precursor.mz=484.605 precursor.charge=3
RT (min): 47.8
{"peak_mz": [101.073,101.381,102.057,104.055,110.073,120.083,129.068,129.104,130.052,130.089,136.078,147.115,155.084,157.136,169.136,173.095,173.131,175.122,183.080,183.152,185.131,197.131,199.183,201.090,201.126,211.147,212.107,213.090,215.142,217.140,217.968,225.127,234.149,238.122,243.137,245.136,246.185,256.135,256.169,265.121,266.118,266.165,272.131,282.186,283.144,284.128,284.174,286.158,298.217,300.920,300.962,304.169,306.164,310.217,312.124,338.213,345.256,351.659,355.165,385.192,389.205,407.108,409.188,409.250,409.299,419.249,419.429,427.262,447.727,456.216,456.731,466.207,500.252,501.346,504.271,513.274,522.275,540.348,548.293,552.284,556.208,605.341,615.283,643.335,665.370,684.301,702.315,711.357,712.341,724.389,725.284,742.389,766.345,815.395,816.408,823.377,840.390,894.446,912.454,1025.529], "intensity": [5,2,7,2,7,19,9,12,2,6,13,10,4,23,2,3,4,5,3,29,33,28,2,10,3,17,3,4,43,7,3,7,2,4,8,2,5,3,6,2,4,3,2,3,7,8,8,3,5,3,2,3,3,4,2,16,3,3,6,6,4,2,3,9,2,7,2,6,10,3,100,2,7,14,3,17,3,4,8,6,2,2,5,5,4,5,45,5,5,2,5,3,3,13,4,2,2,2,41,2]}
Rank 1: EIIALPISDSEHK, probability 0.99
Modifications: none
Cleavages seen: 9 of 12
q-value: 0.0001
Protein: L-lactate dehydrogenase (lctE, A0A1D2KFU4)
Annotation: 102.057 is a1 | 110.073 is H immonium | 129.104 is y1-H2O | 130.089 is y1-NH3 | 147.115 is y1 | 157.136 is IA-CO internal | 173.131 is IS-CO internal | 183.152 is LP-CO internal | 185.131 is IA internal | 201.126 is IS internal | 211.147 is LP internal | 215.142 is a2 | 225.127 is b2-H2O | 243.137 is b2 | 266.165 is y2-H2O | 282.186 is ALP internal | 284.174 is y2 | 298.217 is IIA internal | 338.213 is b3-H2O | 351.659 is y6++ | 409.250 is b4-H2O | 427.262 is b4 | 447.727 is y8-H2O++ | 456.731 is y8++ | 500.252 is y4 | 504.271 is y9-H2O++ | 513.274 is y9++ | 540.348 is b5 | 605.341 is y11++ | 615.283 is y5 | 684.301 is y6-H2O | 702.315 is y6 | 815.395 is y7 | 894.446 is y8-H2O | 912.454 is y8 | 1025.529 is y9

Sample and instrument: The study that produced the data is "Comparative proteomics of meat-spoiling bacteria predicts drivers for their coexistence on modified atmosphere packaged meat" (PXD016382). Sample conditions: material: bacterial cells; medium: meat simulation medium; time: exponential growth phase. The digesting enzyme was trypsin. Data were collected with HCD fragmentation on Q Exactive HF-X.